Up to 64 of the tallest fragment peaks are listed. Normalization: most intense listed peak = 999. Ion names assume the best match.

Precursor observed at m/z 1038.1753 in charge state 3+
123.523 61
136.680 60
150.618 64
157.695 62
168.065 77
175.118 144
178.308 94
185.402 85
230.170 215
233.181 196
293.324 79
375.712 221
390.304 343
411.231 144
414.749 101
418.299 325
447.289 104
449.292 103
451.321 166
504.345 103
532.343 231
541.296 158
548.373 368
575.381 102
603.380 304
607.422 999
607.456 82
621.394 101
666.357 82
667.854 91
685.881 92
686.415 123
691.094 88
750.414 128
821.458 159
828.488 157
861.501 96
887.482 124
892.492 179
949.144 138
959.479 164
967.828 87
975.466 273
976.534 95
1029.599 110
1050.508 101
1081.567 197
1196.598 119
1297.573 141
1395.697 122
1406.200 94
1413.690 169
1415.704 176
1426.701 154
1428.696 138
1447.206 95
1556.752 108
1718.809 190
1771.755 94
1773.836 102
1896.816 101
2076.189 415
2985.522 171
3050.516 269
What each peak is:
- y1, 175.118
- y2, 607.422
- y6^2, 541.296
- y7, 1196.598
- y9, 1426.701
- y11, 1718.809
- b1, 418.299
- b2, 532.343
- b3, 603.380
- b4, 750.414
- b5, 821.458
- b6, 892.492
- b4-CH4SO, 686.415
- b6-CH4SO, 828.488
- a1, 390.304
- a2, 504.345
- a3, 575.381
- precursor^2, 1556.752
Possible peptides:
1) (tmtpro)-INAM(ox)AAM(ox)QNLYETEDEETDK(tmtpro)R (confidence 0.99)
Mods: a TMTpro tag on the N-terminus, oxidation on M4, oxidation on M7 and a TMTpro tag on K20
Calculated monoisotopic mass: 3111.4986 Da
Precursor error: +1.8 ppm
Share of listed intensity explained: 39%
Bonds covered: 12 of 20
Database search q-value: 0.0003
Species: Mus musculus
Measured neutral mass: 3111.504 Da

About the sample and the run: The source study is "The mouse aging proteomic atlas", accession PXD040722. The analysed material came from Mus musculus. Recorded for this sample: strain: C57BL/6J; genotype: wild type; mixed in run: ages 6, 15, 24 and 30 months. The protein sample was treated with trypsin for digestion. Note that the instrument was Orbitrap Fusion Lumos.